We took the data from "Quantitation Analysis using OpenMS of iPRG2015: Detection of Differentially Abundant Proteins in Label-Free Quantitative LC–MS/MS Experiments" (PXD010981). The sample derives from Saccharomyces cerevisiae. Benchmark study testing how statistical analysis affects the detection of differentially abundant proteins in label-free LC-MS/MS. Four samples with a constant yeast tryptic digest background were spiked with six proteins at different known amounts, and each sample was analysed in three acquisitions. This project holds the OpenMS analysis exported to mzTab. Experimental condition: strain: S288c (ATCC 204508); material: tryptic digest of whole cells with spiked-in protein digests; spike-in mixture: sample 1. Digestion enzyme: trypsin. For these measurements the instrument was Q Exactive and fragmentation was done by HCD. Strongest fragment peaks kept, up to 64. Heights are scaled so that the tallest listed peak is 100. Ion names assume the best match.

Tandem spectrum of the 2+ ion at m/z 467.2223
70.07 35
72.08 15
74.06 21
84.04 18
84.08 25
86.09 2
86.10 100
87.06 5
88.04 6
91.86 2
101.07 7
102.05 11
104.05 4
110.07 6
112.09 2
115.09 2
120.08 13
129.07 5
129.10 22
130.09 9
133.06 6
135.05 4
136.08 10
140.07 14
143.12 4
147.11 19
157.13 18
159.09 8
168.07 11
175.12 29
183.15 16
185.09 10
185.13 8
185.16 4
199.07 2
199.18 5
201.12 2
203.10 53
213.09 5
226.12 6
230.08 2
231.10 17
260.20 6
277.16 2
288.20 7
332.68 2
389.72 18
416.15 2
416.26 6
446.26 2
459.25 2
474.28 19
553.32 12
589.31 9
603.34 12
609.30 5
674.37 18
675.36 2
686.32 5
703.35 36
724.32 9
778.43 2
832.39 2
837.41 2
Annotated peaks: 175.12 (y1 +R) | 288.20 (y2 +I) | 474.28 (y3 +W) | 589.31 (y4 +D) | 703.35 (y5 +N) | 832.39 (y6 +E) | 231.10 (b2 +TE) | 686.32 (y5-NH3) | 213.09 (b2-H2O) | 74.06 (a1) | 203.10 (a2) | 230.08 (int(ND)) | 416.15 (int(NDW)) | 84.04 (immonium E-H2O) | 86.10 (immonium L/I) | 87.06 (immonium N) | 88.04 (immonium D) | 102.05 (immonium E) | 112.09 (immonium R-NH3) | 159.09 (immonium W)
Assignment: TENDWIR (0.99)
Elemental formula: C40H60N12O14
Calculated mass: 932.4352 Da
Mass error: -5.5 ppm
Share of listed intensity explained: 48%
Cleavages seen: 6 of 6
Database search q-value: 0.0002
Protein match: NADH kinase POS5, mitochondrial (POS5, Q06892)
Protein positions: 386-392
Neutral mass: 932.430 Da
Order not fixed by the main ion series: none